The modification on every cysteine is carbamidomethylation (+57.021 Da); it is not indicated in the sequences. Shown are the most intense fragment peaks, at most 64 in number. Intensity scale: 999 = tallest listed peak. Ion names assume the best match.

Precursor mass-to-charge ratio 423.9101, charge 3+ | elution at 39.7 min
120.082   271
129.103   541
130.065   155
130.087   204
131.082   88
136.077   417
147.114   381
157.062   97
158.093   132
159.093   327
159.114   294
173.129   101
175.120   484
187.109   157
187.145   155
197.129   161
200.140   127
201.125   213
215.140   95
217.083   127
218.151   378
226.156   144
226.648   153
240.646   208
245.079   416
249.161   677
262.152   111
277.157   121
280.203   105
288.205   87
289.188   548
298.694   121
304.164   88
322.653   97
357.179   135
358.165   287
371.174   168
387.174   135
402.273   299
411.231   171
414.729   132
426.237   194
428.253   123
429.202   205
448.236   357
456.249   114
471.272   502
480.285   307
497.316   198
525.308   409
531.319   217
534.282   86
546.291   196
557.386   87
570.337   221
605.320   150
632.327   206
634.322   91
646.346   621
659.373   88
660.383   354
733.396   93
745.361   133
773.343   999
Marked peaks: y1 +K = 147.114; y2 +A = 218.151; y3 +A = 289.188; y4 +I = 402.273; y5 +E = 531.319; y6 +D = 646.346; b2 +PK = 226.156; b4 +AE = 426.237; b5 +V = 525.308; y1-H2O = 129.103; y1-NH3 = 130.087; y2-H2O = 200.140; y2-NH3 = 201.125; int(DEI) = 358.165; int(KAEV) = 428.253; int(DEIA) = 429.202
Best hit: PKAEVVDEIAAK (99%)
Elemental formula: C56H96N14O19
Calculated mass: 1268.6976 Da
Mass error: +8.5 ppm
Source protein: Nuclear protein localization protein 4 homolog (NPLOC4, Q8TAT6)
Peptide ends: one end was not made by the enzyme

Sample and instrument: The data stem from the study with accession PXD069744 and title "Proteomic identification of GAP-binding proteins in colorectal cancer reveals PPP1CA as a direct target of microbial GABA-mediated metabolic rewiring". The origin of the sample is Homo sapiens. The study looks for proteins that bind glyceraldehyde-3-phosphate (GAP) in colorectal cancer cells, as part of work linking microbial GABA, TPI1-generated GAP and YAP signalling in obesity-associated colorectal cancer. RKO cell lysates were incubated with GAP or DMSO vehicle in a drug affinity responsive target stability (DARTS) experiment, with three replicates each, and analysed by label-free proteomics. Sample details: strain: RKO; material: cell lysate; health: colorectal cancer; treatment: glyceraldehyde 3-phosphate. Protein cleavage by trypsin. Instrument used: Orbitrap Fusion Lumos. Fragmentation used: HCD.